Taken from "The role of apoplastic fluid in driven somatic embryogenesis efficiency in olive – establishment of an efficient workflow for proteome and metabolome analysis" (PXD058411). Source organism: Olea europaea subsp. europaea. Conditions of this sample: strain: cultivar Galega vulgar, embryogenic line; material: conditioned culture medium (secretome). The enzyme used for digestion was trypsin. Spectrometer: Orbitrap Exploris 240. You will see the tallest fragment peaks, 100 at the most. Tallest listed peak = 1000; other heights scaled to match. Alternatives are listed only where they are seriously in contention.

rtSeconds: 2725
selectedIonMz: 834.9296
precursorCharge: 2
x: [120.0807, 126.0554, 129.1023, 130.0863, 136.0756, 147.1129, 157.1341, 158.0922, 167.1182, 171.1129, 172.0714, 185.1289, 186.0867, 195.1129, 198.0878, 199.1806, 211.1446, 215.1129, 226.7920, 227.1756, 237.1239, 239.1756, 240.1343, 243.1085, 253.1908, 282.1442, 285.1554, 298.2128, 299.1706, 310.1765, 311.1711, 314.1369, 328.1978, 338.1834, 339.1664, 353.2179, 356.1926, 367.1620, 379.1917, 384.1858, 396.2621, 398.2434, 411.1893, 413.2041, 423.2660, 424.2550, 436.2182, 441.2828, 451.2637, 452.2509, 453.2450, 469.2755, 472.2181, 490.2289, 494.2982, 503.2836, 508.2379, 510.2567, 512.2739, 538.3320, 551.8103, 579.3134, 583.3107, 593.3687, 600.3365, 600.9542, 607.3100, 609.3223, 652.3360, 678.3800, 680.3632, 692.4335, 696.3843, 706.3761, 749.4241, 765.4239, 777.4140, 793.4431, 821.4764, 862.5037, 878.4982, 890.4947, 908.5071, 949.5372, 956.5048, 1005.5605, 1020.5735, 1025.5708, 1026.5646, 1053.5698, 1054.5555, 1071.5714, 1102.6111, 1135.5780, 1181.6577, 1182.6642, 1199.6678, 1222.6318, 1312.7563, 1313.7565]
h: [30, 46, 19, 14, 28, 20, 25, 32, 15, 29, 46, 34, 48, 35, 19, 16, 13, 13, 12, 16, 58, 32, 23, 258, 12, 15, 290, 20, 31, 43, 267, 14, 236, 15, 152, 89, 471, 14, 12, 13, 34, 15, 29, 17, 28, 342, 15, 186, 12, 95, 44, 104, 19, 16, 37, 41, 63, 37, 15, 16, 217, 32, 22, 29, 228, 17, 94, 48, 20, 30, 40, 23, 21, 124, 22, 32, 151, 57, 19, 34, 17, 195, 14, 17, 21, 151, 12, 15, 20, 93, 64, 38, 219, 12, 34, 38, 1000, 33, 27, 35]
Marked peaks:
  120.0807 Imm-F
  158.0922 y1-NH3
  171.1129 b2
  652.3360 y6
  765.4239 y7
  878.4982 y8
  949.5372 y9
  1020.5735 y10
  1222.6318 y12
Match: GLFESDAALLTSSTTR (0.75)
Neutral mass: 1667.845 Da